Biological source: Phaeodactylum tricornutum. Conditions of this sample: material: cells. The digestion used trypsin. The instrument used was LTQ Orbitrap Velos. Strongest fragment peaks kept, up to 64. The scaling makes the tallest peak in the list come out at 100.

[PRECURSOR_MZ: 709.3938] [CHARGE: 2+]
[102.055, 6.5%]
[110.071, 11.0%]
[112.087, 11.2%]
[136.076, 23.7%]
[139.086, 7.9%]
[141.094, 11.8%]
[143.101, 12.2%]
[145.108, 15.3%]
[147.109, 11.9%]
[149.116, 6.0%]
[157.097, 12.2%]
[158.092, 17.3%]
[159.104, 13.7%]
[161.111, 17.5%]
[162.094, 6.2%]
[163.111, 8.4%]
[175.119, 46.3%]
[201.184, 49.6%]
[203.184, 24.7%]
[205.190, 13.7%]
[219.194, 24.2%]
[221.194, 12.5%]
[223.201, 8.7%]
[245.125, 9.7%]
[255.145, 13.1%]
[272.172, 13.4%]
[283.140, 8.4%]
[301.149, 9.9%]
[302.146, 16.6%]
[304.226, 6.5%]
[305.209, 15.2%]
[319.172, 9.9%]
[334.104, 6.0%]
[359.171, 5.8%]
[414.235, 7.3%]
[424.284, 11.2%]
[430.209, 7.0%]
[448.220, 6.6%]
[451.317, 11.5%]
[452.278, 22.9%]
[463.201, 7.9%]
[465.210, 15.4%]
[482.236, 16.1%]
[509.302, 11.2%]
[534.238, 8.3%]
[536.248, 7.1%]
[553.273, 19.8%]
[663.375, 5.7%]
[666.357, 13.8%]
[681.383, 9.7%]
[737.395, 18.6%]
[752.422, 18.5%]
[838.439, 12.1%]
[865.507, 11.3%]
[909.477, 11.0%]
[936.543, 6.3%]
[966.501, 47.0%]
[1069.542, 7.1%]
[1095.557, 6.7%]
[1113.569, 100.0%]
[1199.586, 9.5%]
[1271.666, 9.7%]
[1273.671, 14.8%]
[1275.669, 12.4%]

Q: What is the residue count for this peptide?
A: The peptide has 11 residues.

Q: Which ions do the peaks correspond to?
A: y1 +R = 175.119, y3 +GS = 319.172, y4 +Y = 482.236, y5 +A = 553.273, y6 +L = 666.357, y7 +A = 737.395, y8 +T = 838.439, y9 +A = 909.477, y10 +G = 966.501, b1 +(itraq8)-F = 452.278, b2 +G = 509.302, b4 +AT = 681.383, b5 +A = 752.422, b6 +L = 865.507, b7 +A = 936.543, y1-NH3 = 158.092, y2-NH3 = 245.125, y3-NH3 = 302.146, y4-NH3 = 465.210, y5-NH3 = 536.248, b4-H2O = 663.375, a1 = 424.284, int. GATA = 301.149, Imm-R-NH3 = 112.087, Imm-Y = 136.076

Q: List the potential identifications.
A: (itraq8)-FGATALAYGSR
Confidence: very high, 99%
Also possible: -

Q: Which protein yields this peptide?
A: Kelch repeat-containing protein (A0A172E718), residues 67 to 77.